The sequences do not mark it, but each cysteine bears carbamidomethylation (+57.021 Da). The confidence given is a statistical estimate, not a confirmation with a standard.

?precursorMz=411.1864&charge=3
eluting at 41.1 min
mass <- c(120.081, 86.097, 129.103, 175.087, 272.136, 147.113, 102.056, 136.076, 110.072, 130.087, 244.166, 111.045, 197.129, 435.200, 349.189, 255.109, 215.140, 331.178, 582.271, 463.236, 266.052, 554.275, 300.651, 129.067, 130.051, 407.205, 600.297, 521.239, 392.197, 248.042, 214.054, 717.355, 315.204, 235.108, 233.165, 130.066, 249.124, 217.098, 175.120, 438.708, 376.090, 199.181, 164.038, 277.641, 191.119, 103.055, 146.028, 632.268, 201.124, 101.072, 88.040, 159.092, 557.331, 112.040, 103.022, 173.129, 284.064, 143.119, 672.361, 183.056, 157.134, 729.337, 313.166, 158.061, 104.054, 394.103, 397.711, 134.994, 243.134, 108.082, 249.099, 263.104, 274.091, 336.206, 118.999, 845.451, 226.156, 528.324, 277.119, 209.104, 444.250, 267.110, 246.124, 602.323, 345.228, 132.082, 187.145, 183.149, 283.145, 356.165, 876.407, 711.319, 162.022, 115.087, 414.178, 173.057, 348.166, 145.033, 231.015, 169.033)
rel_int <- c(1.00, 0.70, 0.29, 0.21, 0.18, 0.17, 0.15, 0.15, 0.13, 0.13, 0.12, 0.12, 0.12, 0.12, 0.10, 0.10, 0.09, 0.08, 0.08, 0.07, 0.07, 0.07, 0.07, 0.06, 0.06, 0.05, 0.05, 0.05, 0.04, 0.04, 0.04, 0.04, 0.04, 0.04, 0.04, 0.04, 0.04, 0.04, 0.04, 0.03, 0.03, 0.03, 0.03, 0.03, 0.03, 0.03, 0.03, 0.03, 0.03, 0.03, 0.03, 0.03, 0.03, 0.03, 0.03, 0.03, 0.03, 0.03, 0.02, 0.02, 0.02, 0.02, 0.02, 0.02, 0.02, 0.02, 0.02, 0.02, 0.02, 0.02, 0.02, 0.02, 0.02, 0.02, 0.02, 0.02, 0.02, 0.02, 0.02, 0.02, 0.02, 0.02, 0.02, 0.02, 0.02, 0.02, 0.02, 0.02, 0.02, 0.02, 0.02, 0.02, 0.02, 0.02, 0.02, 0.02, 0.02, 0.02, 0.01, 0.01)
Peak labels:
147.113 → y1
349.189 → y2
521.239 → y4
272.136 → b2
435.200 → b3
582.271 → b4
711.319 → b5
356.165 → b5²⁺
129.103 → y1-H2O
130.087 → y1-NH3
331.178 → y2-H2O
632.268 → y5-H2O
255.109 → b2-NH3
88.040 → a1
407.205 → a3
554.275 → a4
102.056 → imm(E)
120.081 → imm(F)
136.076 → imm(Y)
159.092 → imm(W)
Candidate: DRYFEGDW[+15.9949]K
Probability correct: 0.90
PTMs: oxidation on W8; Molecular formula: C56H74N14O18; Monoisotopic mass: 1230.5306 Da; Cleavages seen: 6 of 8; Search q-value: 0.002; Measured neutral mass: 1230.537 Da; Order not fixed by the main ion series: D1-R2, G6-D7

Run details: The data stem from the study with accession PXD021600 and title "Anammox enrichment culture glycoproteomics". Species in the dataset: Candidatus Kuenenia stuttgartensis and Candidatus Brocadia sapporoensis. Experimental condition: material: enrichment culture biomass. Protein cleavage by trypsin. Instrument: Q Exactive, HCD.